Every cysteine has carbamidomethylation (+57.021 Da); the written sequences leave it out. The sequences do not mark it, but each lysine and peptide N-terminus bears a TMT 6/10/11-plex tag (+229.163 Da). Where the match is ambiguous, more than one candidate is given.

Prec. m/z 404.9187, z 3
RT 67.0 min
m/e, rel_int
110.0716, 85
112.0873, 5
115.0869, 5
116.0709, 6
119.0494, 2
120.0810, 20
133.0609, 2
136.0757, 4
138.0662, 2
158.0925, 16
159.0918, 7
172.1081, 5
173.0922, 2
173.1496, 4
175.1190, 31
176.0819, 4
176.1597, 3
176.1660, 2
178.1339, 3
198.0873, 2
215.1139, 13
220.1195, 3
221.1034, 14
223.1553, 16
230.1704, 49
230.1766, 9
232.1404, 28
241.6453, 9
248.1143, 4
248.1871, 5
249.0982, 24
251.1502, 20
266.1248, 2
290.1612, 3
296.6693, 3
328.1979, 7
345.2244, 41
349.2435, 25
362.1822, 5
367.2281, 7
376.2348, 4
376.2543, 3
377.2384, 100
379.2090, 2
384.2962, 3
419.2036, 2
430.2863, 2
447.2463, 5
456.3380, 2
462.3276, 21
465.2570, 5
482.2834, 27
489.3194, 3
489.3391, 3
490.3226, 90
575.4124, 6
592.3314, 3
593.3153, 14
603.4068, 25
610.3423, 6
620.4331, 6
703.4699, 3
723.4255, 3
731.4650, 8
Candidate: FLLQHLGR (confidence 99%)
Mods: only the fixed ones
Elemental formula: C54[13C]4H94N15[15N]O12
Backbone bonds with an ion: 7 of 7
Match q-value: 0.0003
Species: Homo sapiens
Measured neutral mass: 1211.734 Da
Stretches of unproven order: none
Peak annotations: 110.07 (imm(H)); 112.09 (imm(R-NH3)); 120.08 (imm(F)); 158.09 (y1-NH3); 175.12 (y1); 215.11 (y2-NH3); 223.16 (int HL-CO); 230.17 (cleaved tag); 232.14 (y2); 241.65 (y4 2+); 251.15 (int HL); 266.12 (int QH); 328.20 (y3-NH3); 345.22 (y3); 349.24 (a1); 377.24 (b1); 379.21 (int LQH); 462.33 (a2); 465.26 (y4-NH3); 482.28 (y4); 490.32 (b2); 575.41 (a3); 593.32 (y5-NH3); 603.41 (b3); 610.34 (y5); 703.47 (a4); 723.43 (y6); 731.47 (b4)

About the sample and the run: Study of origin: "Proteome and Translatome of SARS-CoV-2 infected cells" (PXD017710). Taxonomy: Homo sapiens. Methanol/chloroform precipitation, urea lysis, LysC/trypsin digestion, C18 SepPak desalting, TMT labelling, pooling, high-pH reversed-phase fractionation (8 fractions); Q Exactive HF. Sample conditions: run type: fraction series; material: cells; fraction: 8. Protease for the digest: trypsin. Fragmentation was carried out by HCD, with Q Exactive HF as the instrument.